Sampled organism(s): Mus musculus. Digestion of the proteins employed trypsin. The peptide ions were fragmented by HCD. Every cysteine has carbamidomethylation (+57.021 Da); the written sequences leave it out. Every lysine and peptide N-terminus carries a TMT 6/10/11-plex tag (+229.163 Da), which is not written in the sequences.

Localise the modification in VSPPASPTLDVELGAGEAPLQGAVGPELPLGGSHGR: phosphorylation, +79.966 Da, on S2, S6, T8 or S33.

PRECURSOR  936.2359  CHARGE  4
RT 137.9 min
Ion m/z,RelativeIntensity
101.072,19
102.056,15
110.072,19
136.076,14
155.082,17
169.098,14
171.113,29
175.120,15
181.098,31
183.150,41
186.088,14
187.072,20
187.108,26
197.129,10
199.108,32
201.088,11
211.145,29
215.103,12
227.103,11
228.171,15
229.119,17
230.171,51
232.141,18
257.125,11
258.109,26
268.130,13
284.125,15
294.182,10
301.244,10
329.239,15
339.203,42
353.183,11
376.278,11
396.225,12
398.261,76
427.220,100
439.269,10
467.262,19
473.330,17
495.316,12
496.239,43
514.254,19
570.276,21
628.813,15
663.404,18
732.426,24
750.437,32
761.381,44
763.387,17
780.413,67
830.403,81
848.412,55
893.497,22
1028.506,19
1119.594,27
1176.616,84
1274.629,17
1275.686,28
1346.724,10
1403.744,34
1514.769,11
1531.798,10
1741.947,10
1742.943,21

S2 is the site: VS[+79.9663]PPASPTLDVELGAGEAPLQGAVGPELPLGGSHGR. Putting the modification on S2 matches b2 at 496.239 and b5 at 761.381; putting it on S6 does not. Compatible with b2 at 496.239, b5 at 761.381 and b6 at 848.412: S2. Not compatible: T8. The assignment to S2 agrees with y8 at 780.413, b6 at 848.412 and y12 at 1176.616, while the assignment to S33 does not.

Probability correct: 99%
Assignments: 101.072 is immonium Q; 102.056 is immonium E; 110.072 is immonium H; 155.082 is int. GP; 169.098 is int. PA; 171.113 is int. LG; 175.120 is y1; 181.098 is int. PT-H2O; 183.150 is int. PL-CO; 186.088 is int. QG; 187.072 is int. GE; 187.108 is int. DV-CO; 199.108 is int. PT; 201.088 is int. EA; 211.145 is int. PL; 215.103 is int. DV; 227.103 is int. PE; 229.119 is int. LD; 230.171 is whole tag; 232.141 is y2; 257.125 is int. QGA; 258.109 is int. AGE; 284.125 is int. GPE; 301.244 is a1; 329.239 is b1; 339.203 is int. PLQ; 353.183 is int. PPAS; 396.225 is int. PLQG; 398.261 is b2-H3PO4; 427.220 is int. PTLD; 467.262 is int. PLQGA; 495.316 is b3-H3PO4; 496.239 is b2; 570.276 is y6; 663.404 is b5-H3PO4; 750.437 is b6-H3PO4; 761.381 is b5; 763.387 is y8-NH3; 780.413 is y8; 830.403 is b6-H2O; 848.412 is b6; 893.497 is y9; 1028.506 is b8-H2O; 1119.594 is y11; 1176.616 is y12; 1274.629 is b10; 1275.686 is y13; 1346.724 is y14; 1403.744 is y15; 1514.769 is y16-NH3; 1531.798 is y16; 1741.947 is y18; 1742.943 is y18 iso1